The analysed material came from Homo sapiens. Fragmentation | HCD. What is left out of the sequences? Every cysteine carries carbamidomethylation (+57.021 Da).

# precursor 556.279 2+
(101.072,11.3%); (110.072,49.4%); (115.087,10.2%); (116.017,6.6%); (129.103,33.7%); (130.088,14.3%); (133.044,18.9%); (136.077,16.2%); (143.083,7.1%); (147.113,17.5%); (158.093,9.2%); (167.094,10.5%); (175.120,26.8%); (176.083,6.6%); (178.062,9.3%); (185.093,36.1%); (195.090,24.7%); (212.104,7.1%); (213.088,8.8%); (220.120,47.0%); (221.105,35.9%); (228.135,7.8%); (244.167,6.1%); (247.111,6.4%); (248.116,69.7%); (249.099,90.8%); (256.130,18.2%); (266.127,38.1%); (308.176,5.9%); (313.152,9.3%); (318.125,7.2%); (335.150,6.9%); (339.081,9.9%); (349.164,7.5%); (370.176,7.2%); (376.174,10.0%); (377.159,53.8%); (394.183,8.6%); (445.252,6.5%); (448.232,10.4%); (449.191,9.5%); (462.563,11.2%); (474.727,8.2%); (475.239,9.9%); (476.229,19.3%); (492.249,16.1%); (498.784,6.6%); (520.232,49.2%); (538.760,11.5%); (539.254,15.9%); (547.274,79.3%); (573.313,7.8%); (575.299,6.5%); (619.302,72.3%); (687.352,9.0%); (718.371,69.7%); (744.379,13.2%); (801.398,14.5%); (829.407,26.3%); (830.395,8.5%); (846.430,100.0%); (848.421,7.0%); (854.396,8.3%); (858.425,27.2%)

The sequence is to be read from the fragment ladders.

The precursor is at m/z 556.279, its charge is 2+, and its neutral mass is 1110.543 Da.

The y series is read from the C-terminus and starts from water plus a proton (19.018):
y1 175.120: +156.102 = R
y2 335.150: +160.030 = C(+57.02)
y3 449.191: +114.041 = N
y4 520.232: +71.041 = A
y5 619.302: +99.070 = V
y6 718.371: +99.069 = V
y7 846.430: +128.059 = Q
Whole peptide (MH+) minus the last y ion: 265.12 = a gap, perhaps H + Q

With a proton (1.007) as the starting point, the b ladder from the N-terminus reads:
b2 266.127: +265.120 = a gap, perhaps H + Q
b3 394.183: +128.056 = Q

These steps get as far as <265.120>QVVANCR, leaving the gaps open.

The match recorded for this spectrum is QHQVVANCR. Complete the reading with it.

265.120: QH, 265.117 by calculation
Total: 1110.535 Da calculated, 1110.543 Da from the precursor.

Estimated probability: 99%
Identified fragments: 175.120 is y1, 335.150 is y2, 449.191 is y3, 520.232 is y4, 619.302 is y5, 718.371 is y6, 846.430 is y7, 492.249 is y8 2+, 266.127 is b2, 394.183 is b3, 158.093 is y1-NH3, 318.125 is y2-NH3, 829.407 is y7-NH3, 248.116 is b2-H2O, 249.099 is b2-NH3, 376.174 is b3-H2O, 377.159 is b3-NH3, 475.239 is b4-H2O, 476.229 is b4-NH3, 575.299 is b5-NH3, 101.072 is a1, 547.274 is precursor-H2O 2+, 228.135 is internal-QV, 110.072 is H immonium, 133.044 is C(cam) immonium